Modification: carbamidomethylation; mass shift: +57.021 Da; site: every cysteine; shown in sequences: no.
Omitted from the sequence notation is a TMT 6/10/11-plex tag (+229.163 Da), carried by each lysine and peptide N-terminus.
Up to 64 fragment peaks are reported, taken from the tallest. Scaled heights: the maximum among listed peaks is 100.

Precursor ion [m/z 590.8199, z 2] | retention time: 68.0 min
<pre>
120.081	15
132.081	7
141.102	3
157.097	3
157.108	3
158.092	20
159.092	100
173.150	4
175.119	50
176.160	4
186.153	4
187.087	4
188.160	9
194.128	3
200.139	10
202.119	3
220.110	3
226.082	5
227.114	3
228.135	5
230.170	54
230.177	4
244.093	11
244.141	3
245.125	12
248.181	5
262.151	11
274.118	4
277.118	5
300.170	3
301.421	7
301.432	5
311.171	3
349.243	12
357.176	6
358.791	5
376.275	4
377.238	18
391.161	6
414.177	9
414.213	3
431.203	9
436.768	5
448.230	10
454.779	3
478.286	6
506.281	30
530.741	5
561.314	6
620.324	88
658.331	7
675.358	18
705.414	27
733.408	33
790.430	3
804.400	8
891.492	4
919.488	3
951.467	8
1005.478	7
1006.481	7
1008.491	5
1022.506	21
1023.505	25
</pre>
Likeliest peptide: FENLWSR (99%)
PTMs: only the fixed ones
Elemental formula: C52[13C]4H82N13[15N]O14
Error: +1.1 ppm
Share of listed intensity explained: 76%
Protein's organism: Mus musculus
Observed mass: 1179.625 Da
Peptide ends: one end was not made by the enzyme
Residues whose order the peaks leave open: none
Marked peaks:
<pre>
120.081	15 immonium F
132.081	7 unassigned
141.102	3 unassigned
157.097	3 unassigned
157.108	3 y1-H2O
158.092	20 y1-NH3
159.092	100 immonium W
173.150	4 unassigned
175.119	50 y1
176.160	4 unassigned
186.153	4 unassigned
187.087	4 unassigned
188.160	9 unassigned
194.128	3 unassigned
200.139	10 int(NL-CO)
202.119	3 unassigned
220.110	3 unassigned
226.082	5 int(EN-H2O)
227.114	3 unassigned
228.135	5 int(NL)
230.170	54 intact tag
230.177	4 unassigned
244.093	11 int(EN)
244.141	3 y2-H2O
245.125	12 y2-NH3
248.181	5 unassigned
262.151	11 y2
274.118	4 int(WS)
277.118	5 unassigned
300.170	3 int(LW)
301.421	7 unassigned
301.432	5 unassigned
311.171	3 unassigned
349.243	12 a1
357.176	6 int(ENL)
358.791	5 unassigned
376.275	4 unassigned
377.238	18 b1
391.161	6 unassigned
414.177	9 unassigned
414.213	3 int(NLW)
431.203	9 y3-NH3
436.768	5 unassigned
448.230	10 y3
454.779	3 unassigned
478.286	6 a2
506.281	30 b2
530.741	5 unassigned
561.314	6 y4
620.324	88 b3
658.331	7 y5-NH3
675.358	18 y5
705.414	27 a4
733.408	33 b4
790.430	3 unassigned
804.400	8 y6
891.492	4 a5
919.488	3 b5
951.467	8 unassigned
1005.478	7 unassigned
1006.481	7 unassigned
1008.491	5 unassigned
1022.506	21 unassigned
1023.505	25 unassigned
</pre>

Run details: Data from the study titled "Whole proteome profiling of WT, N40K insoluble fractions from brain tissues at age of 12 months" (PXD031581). The biological material was derived from Mus musculus. Conditions of this sample: run type: fraction series; material: hippocampus; time: 12 months of age; extract: RIPA-insoluble fraction (8 M urea, 2% SDS); tmt mix: wild type and N40K transgenic; fraction: 25. Digest: trypsin. Spectra from Q Exactive HF, fragmentation method HCD.